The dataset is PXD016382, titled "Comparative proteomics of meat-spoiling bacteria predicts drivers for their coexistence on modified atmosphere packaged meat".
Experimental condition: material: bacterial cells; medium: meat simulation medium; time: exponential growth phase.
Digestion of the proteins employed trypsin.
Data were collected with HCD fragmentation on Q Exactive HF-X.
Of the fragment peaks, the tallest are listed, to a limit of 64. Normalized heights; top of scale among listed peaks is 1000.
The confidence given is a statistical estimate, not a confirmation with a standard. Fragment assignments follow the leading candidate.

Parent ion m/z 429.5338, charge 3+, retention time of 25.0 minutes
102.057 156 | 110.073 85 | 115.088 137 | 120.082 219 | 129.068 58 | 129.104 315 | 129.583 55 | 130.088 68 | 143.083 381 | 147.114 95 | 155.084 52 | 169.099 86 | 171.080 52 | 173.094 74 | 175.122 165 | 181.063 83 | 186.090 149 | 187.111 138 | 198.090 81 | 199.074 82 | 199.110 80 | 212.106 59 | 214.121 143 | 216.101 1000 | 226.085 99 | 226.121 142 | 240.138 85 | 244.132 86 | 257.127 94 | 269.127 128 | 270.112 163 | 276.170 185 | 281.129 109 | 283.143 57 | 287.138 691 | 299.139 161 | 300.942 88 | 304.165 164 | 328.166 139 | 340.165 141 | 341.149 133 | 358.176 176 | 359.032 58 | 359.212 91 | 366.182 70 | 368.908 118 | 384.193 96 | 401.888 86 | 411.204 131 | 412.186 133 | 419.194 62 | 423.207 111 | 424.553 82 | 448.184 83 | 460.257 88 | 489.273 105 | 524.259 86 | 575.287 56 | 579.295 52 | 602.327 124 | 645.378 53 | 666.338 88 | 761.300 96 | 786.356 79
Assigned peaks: {"175.122": "y1", "276.170": "y2", "423.207": "y3", "212.106": "y3^2+", "524.259": "y4", "786.356": "y6", "129.583": "y2-18^2+", "460.257": "y4-64", "575.287": "y5-64", "226.085": "b2-18", "102.057": "a1", "216.101": "a2", "120.082": "imm F"}
Assignment: ENEKFDTM[+15.9949]TR (high)
Error: +14.5 ppm | Explained intensity: 27% | Bonds covered: 5 of 9 | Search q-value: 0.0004 | Observed mass: 1285.580 Da | Order not fixed by the main ion series: E1-K4, F5-D6